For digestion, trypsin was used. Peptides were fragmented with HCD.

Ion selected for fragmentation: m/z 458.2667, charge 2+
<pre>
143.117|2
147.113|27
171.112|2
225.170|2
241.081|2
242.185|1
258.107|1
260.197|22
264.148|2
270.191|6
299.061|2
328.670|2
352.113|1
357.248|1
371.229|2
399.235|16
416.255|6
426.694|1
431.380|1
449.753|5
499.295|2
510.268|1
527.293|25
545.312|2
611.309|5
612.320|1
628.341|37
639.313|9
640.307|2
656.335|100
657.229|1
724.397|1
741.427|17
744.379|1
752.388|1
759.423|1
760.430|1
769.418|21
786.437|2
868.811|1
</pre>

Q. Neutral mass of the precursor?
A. 914.519 Da; that is (m/z − 1.00728) times 2.

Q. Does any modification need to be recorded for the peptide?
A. None.

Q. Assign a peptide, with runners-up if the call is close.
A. {"RLEQEIK": 0.99}

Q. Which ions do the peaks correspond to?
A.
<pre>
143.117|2 n/a
147.113|27 y1
171.112|2 n/a
225.170|2 n/a
241.081|2 n/a
242.185|1 y2-H2O
258.107|1 EQ internal
260.197|22 y2
264.148|2 b4++
270.191|6 b2
299.061|2 n/a
328.670|2 b5++
352.113|1 n/a
357.248|1 n/a
371.229|2 y3-H2O
399.235|16 b3
416.255|6 n/a
426.694|1 n/a
431.380|1 n/a
449.753|5 precursor-NH3++
499.295|2 a4
510.268|1 b4-NH3
527.293|25 b4
545.312|2 n/a
611.309|5 n/a
612.320|1 n/a
628.341|37 a5
639.313|9 b5-NH3
640.307|2 n/a
656.335|100 b5
657.229|1 n/a
724.397|1 n/a
741.427|17 a6
744.379|1 n/a
752.388|1 b6-NH3
759.423|1 y6
760.430|1 n/a
769.418|21 b6
786.437|2 n/a
868.811|1 n/a
</pre>

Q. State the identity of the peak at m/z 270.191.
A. m/z 270.191 is b2: the first 2 residues (RL), charge 1+.